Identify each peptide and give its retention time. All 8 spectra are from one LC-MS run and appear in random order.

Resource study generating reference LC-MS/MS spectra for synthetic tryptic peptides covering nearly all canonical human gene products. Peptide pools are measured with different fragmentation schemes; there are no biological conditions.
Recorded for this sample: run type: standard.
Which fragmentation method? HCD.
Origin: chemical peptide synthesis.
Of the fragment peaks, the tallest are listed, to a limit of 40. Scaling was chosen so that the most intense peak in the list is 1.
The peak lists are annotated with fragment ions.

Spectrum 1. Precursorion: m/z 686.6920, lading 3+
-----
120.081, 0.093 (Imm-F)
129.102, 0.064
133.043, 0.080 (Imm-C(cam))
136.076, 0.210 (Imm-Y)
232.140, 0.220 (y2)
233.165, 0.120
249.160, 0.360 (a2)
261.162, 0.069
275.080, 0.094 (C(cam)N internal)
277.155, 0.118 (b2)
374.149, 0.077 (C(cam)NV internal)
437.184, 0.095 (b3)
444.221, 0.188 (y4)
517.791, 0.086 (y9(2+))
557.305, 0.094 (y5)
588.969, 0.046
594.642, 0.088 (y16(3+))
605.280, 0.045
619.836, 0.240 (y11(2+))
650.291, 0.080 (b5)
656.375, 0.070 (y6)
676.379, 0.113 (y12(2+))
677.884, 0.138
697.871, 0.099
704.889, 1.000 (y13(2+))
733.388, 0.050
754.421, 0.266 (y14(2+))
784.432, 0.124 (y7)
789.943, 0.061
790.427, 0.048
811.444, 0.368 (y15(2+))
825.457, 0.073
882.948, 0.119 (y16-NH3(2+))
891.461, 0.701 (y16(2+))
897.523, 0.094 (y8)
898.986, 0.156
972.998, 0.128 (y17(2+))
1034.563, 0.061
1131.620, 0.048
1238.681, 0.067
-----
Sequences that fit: {"LYC(cam)NVGIGFHLQVLPDGR": "99%"}
Eluted at 46.9 min

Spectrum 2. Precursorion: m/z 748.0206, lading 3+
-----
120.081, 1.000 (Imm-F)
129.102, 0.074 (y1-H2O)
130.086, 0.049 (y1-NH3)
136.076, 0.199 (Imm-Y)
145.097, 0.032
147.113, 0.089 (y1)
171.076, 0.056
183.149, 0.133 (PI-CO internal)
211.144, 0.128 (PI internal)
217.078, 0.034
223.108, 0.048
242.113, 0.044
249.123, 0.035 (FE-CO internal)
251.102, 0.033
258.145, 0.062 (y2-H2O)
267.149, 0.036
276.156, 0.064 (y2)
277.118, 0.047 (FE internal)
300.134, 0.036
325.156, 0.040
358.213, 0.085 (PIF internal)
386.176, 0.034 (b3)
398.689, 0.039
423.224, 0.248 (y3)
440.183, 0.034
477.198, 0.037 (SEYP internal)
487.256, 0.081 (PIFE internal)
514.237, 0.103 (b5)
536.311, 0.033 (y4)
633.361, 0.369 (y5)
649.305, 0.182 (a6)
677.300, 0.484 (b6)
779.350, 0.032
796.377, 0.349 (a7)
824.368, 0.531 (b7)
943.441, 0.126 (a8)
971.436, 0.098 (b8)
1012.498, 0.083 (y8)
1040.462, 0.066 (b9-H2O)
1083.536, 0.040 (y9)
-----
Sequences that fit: {"NRDAGYFFSTASEYPIFEK": "99%"}
Eluted at 46.2 min

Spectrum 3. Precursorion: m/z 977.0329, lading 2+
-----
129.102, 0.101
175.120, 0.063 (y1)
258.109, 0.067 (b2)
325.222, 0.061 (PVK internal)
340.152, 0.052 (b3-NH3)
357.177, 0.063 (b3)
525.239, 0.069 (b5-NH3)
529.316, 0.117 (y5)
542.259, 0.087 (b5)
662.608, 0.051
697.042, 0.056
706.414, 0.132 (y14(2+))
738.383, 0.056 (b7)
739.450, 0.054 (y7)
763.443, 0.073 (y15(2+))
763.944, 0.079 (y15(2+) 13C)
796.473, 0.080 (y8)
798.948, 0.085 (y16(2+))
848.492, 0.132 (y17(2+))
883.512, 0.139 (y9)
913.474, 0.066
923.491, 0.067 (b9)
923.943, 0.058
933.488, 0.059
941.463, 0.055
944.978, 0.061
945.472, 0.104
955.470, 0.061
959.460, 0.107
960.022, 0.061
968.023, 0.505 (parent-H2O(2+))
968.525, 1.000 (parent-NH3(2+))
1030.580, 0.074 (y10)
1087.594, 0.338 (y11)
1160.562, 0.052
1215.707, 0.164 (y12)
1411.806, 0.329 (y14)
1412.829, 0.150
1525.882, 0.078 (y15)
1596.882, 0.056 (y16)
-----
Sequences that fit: {"QEVANPVKGFSGPLPTVGR": "99%"}
Eluted at 38.0 min

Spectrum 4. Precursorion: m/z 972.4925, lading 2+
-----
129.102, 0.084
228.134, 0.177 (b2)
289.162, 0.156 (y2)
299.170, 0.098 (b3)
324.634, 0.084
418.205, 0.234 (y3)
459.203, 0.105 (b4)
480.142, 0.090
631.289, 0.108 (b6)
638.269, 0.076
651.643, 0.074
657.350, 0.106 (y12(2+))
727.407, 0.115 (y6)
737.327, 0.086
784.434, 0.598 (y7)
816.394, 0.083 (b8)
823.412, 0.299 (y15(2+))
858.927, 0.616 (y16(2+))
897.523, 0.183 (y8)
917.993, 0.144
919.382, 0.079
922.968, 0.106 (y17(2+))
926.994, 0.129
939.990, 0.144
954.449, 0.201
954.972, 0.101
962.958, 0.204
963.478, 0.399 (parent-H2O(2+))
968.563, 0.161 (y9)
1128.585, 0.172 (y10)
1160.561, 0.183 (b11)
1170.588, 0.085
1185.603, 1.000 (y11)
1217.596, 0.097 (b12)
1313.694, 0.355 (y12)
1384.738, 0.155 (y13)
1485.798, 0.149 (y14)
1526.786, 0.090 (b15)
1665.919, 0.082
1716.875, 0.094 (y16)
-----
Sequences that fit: {"VQAC(cam)TAKGC(cam)ALGPLVENR": "99%"}
Eluted at 29.8 min

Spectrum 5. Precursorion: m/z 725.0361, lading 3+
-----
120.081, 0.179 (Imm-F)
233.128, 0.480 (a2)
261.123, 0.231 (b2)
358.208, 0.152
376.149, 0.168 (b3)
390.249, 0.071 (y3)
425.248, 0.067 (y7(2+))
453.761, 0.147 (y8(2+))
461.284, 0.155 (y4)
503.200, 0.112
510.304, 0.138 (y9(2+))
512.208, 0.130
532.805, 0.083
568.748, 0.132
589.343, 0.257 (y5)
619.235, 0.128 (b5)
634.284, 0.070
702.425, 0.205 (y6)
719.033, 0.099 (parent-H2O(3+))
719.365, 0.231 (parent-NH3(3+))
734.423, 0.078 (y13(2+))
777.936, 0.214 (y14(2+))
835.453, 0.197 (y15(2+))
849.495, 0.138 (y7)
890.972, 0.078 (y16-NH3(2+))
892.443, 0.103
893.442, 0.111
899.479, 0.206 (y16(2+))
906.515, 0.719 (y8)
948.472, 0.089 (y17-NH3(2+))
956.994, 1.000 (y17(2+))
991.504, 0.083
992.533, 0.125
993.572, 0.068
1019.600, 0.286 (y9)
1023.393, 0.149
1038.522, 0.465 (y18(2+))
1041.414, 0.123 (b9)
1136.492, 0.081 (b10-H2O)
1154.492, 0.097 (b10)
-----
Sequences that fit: {"PYDQDSFSTLLGFLQASRK": "99%"}
Eluted at 56.6 min

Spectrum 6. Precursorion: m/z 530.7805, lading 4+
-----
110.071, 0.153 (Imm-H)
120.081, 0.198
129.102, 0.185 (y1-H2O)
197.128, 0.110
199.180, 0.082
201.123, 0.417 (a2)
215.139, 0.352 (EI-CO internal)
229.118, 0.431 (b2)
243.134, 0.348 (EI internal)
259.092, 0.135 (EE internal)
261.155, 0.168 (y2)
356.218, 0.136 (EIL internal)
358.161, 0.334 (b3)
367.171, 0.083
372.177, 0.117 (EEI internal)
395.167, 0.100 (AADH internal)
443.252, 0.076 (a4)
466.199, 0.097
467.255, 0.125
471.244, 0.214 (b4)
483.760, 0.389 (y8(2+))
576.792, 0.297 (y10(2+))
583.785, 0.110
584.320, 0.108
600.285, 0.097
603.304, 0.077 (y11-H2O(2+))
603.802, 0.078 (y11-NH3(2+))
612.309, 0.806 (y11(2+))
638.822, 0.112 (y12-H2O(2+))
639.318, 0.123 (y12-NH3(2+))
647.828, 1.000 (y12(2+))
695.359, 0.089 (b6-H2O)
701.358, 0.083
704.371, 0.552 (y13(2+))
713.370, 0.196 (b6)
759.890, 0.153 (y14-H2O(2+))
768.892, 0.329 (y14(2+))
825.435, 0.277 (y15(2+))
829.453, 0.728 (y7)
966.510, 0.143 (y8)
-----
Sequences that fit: {"VEEILELAAADHPLSRDNK": "99%"}
Eluted at 39.0 min

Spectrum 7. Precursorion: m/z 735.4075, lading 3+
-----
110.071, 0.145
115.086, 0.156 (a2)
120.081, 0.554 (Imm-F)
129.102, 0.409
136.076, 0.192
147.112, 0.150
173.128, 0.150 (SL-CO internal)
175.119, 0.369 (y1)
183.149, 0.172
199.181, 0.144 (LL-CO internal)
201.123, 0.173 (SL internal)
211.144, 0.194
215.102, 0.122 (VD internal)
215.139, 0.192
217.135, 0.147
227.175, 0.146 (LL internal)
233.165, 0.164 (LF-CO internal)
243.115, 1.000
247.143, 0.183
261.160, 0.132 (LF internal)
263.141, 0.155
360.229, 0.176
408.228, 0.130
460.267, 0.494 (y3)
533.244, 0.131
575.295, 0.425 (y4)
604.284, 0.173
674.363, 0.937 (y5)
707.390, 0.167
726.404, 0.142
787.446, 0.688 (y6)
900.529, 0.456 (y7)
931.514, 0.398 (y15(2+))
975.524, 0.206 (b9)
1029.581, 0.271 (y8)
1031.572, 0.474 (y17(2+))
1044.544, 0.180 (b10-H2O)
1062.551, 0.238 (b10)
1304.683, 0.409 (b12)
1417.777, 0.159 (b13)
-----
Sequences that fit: {"AASLSERLFSLELLVDWVR": "99%"}
Eluted at 59.8 min

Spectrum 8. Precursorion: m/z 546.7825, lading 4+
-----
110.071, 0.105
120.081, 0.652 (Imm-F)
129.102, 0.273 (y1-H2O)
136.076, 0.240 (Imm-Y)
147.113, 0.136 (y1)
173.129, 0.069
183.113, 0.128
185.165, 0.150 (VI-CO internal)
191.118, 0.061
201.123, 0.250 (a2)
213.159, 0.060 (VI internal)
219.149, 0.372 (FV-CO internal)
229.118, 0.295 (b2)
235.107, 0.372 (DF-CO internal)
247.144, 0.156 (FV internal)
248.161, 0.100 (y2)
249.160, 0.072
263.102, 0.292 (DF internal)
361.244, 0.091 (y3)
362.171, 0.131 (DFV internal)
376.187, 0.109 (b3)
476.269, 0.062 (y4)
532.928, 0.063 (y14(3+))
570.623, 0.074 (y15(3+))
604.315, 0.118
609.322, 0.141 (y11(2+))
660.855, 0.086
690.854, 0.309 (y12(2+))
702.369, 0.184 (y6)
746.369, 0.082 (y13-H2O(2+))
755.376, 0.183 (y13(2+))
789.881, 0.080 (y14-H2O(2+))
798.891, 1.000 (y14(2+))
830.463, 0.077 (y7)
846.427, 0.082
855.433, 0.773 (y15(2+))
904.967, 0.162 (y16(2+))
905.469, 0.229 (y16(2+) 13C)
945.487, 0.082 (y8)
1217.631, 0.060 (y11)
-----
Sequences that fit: {"IDFVISEYGSKDKPEDITK": "99%"}
Eluted at 36.2 min